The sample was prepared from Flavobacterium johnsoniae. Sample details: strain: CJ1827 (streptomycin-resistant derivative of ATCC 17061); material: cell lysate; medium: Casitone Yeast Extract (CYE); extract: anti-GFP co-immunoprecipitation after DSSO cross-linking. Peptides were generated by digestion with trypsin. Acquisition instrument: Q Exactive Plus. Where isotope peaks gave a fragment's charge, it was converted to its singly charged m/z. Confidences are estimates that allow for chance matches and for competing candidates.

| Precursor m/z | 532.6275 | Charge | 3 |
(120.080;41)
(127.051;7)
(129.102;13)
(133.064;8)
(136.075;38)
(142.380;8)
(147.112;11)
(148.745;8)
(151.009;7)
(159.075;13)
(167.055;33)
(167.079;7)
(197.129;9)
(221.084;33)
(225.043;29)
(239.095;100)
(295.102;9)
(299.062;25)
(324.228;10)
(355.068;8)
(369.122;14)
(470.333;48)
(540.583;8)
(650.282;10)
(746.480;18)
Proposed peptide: TGVDNYTVYLPLLK (strong, 90%)
PTMs: none | Formula: C75H118N16O22 | Explained intensity: 31% | Protein match: Uncharacterized conserved protein UCP016719 (Fjoh_4806, A5FAG3) | Observed mass: 1594.861 Da | Order not fixed by the main ion series: T1-G2, V3-Y6, T7-V8, Y9-L10, P11-L13
Identified fragments:
  470.333 y4+
  136.075 immonium Y
  746.480 y6+
  129.102 y1-H2O+
  159.075 b2+
  147.112 y1+
  650.282 b6+
  324.228 internal LPL